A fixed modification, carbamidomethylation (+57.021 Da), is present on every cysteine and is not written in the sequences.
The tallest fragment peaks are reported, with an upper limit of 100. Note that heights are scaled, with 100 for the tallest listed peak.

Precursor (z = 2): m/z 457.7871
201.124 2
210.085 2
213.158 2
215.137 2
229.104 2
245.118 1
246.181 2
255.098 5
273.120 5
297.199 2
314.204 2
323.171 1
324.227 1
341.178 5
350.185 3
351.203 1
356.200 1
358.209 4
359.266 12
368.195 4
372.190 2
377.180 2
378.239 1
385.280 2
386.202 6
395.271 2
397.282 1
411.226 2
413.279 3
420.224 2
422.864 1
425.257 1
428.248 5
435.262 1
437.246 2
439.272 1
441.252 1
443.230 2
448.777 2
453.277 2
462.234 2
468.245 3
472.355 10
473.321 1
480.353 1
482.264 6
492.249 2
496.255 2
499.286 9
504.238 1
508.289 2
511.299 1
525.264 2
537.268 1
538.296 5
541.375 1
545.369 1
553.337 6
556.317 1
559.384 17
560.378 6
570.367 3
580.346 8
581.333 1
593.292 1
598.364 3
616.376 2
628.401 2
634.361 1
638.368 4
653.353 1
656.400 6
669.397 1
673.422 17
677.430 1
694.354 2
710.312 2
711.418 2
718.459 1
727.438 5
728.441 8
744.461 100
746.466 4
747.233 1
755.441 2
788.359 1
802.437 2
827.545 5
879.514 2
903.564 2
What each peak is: 246.181: y2, 359.266: y3, 472.355: y4, 559.384: y5, 673.422: y6, 744.461: y7, 443.230: b5, 556.317: b6, 669.397: b7, 541.375: y5-H2O, 656.400: y6-NH3, 727.438: y7-NH3, 538.296: b6-H2O, 448.777: precursor-H2O++, 201.124: SI internal, 273.120: ANS internal, 386.202: IANS internal, 413.279: SILV internal
Leading candidate: GIANSILVK
Assignment confidence: very high, 99%
Mods: none; Matched intensity: 53%; Bond coverage: 6 of 8; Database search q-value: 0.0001; Protein match: Enolase (eno, A5FN12); Location: 333-341; Species: Flavobacterium johnsoniae; Precursor neutral mass: 913.560 Da; Residues the ladder does not order: G1-I2, V8-K9

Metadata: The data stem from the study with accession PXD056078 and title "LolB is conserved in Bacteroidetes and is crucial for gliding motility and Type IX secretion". organism=Flavobacterium johnsoniae. Peptides were generated by digestion with trypsin. MS/MS acquired on timsTOF Pro.